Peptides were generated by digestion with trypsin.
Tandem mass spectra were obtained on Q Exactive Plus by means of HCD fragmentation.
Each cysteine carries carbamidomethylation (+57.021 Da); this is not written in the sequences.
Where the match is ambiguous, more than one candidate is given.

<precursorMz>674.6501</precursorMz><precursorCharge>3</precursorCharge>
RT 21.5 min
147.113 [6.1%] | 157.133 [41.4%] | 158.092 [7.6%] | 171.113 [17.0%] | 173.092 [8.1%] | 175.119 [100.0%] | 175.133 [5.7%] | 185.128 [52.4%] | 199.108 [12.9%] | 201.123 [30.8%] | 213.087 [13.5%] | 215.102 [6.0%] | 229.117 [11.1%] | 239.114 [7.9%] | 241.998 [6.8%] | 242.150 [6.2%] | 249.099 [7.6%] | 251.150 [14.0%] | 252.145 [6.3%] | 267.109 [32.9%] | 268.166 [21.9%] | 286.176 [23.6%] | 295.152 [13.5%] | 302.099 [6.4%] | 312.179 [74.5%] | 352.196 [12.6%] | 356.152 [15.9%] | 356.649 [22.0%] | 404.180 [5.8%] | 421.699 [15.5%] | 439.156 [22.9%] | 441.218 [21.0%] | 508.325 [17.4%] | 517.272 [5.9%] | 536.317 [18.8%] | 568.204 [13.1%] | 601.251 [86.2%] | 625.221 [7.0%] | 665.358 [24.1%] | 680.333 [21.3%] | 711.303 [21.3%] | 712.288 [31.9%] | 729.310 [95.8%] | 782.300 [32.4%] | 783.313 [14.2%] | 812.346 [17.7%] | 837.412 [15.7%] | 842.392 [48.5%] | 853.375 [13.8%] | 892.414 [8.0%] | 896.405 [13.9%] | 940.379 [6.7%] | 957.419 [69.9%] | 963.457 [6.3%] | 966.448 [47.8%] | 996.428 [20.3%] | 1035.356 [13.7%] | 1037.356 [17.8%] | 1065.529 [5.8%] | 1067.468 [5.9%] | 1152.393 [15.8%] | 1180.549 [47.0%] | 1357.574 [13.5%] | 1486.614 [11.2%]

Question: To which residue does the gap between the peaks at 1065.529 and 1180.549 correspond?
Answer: It works out to 115.020, which fits aspartate (D) (residue mass 115.027).

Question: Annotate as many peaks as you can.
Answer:
| m/z | ion |
|---|---|
| 175.119 | y1 +R |
| 312.179 | y2 +H |
| 441.218 | y3 +E |
| 601.251 | y4 +C |
| 729.310 | y5 +Q |
| 842.392 | y6 +I |
| 421.699 | y6++ |
| 957.419 | y7 +D |
| 1357.574 | y11 |
| 1486.614 | y12 +E |
| 812.346 | y13++ +H |
| 185.128 | b2 +LA |
| 286.176 | b3 +T |
| 536.317 | b5 +LH |
| 665.358 | b6 +E |
| 837.412 | b8 +GD |
| 966.448 | b9 +E |
| 1065.529 | b10 +V |
| 1180.549 | b11 +D |
| 158.092 | y1-NH3 |
| 295.152 | y2-NH3 |
| 711.303 | y5-H2O |
| 712.288 | y5-NH3 |
| 356.152 | y5-H2O++ |
| 356.649 | y5-NH3++ |
| 940.379 | y7-NH3 |
| 268.166 | b3-H2O |
| 157.133 | a2 |
| 508.325 | a5 |
| 173.092 | int. AT |
| 201.123 | int. EV-CO |
| 215.102 | int. VD |
| 229.117 | int. EV |
| 239.114 | int. HE-CO |
| 242.150 | int. IQ |
| 249.099 | int. HE-H2O |
| 251.150 | int. LH |
| 267.109 | int. HE |
| 302.099 | int. EGD |
| 352.196 | int. TLH |
| 439.156 | int. HEGD |

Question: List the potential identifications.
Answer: LATLHEGDEVDIQCEHR 0.99

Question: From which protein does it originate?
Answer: Uncharacterized protein (LMG27198_48390, A0A9W6GZ85, Methylocystis echinoides), residues 42 to 58.

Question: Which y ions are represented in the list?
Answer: y1, y2, y3, y4, y5, y6, y7, y11, y12 and y13.

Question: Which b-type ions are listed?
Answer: b2, b3, b5, b6, b8, b9, b10 and b11.